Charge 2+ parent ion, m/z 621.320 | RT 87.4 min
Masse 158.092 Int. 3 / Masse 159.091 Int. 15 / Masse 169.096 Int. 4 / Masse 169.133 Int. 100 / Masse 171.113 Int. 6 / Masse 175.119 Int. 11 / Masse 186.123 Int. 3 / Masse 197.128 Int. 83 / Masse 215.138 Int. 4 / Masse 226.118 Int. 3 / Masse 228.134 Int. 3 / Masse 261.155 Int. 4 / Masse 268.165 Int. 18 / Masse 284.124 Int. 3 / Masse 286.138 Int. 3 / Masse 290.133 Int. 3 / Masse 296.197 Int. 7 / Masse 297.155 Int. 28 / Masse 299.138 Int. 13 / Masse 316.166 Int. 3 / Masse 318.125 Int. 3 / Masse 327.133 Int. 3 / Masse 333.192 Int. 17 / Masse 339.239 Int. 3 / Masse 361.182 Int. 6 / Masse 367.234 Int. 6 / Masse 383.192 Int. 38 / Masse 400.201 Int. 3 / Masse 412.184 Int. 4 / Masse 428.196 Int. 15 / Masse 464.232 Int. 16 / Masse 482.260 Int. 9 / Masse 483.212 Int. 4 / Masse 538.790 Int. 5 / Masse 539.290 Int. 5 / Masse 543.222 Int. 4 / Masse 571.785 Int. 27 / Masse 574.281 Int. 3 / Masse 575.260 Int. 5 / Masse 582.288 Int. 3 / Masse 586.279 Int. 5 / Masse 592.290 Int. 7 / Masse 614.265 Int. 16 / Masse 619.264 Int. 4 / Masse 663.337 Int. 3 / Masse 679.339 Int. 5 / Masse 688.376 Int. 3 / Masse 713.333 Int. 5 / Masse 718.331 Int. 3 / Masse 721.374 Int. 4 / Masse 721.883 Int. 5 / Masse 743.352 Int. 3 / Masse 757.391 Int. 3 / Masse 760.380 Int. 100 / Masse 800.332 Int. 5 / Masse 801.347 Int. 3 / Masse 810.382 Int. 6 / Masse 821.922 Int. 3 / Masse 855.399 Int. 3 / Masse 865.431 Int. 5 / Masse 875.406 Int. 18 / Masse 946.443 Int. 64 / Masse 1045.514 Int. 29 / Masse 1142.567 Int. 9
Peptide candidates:
* VPVADPAQMWK [0.99]
Calculated monoisotopic mass: 1240.6274 Da | Bond coverage: 8 of 10 | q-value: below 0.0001 | Species: Ruegeria pomeroyi | Measured neutral mass: 1240.625 Da | Order taken from the database: P6-A7, W10-K11
Peak annotations:
mz,ion
760.380,y6
169.133,a2
197.128,b2
946.443,y8
383.192,internal PVAD
1045.514,y9
297.155,internal PAQ
571.785,y10^2+
268.165,internal PVA
875.406,y7
333.192,y2
464.232,y3
428.196,internal PAQM
159.091,Imm-W
482.260,b5
1142.567,y10
592.290,y4
296.197,b3
171.113,internal VA
367.234,b4
575.260,y4-NH3
412.184,internal DPAQ
169.096,internal PA
286.138,internal VAD
284.124,internal ADP
743.352,y6-NH3
290.133,internal MW-CO
318.125,internal MW
574.281,y4-H2O
316.166,y2-NH3
339.239,a4
Apparently also in the isolation window: YYLNGVYMHVADGDGGK/3 at m/z 620.28, with y3 261.155, b2 327.133, y7 619.264, y8 718.331, y9 855.399

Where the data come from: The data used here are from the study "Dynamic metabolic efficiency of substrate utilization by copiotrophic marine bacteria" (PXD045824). Species in the dataset: Alteromonas macleodii and Ruegeria pomeroyi DSS-3. Sample details: strain: DSS-3; material: cells; medium: acetate. Digestion protease: trypsin. The peptides were measured on Orbitrap Fusion.